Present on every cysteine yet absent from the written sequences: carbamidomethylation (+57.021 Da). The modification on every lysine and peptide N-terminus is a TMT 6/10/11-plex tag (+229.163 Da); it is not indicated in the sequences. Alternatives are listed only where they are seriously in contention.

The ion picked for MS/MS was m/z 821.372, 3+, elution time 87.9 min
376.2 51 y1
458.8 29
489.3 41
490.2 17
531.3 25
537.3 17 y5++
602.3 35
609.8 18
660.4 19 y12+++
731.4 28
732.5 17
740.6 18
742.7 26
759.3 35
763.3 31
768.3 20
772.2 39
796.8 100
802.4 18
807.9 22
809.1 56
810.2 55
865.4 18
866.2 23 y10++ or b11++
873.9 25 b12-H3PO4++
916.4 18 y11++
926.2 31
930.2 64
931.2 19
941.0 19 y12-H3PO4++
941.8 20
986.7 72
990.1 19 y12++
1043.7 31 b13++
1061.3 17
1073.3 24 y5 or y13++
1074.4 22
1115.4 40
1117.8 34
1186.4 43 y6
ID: SS(+79.97)FTM(+15.99)LQRICT(+79.97)LY(+79.97)K - very weak, 35%; else S(+79.97)SFTM(+15.99)LQRICT(+79.97)LY(+79.97)K - very weak, 30%; else SS(+79.97)FT(+79.97)M(+15.99)LQRICT(+79.97)LYK - very weak, 10%; else S(+79.97)S(+79.97)FTM(+15.99)LQRICT(+79.97)LYK - very weak, 5%
The doubt is over which residue is modified.
From protein: Zinc finger protein 840 (ZNF840P, A6NDX5)
Protein's organism: Homo sapiens

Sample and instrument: The sample was taken from Homo sapiens. The sample: strain: HEK293T; material: cells; extract: phosphopeptide enrichment (Fe-NTA); fraction: 2. The protein sample was treated with trypsin for digestion. Fragmentation was carried out by CID, with Orbitrap Fusion Lumos as the instrument. Fragment masses are of low resolution, good to about 0.5 m/z.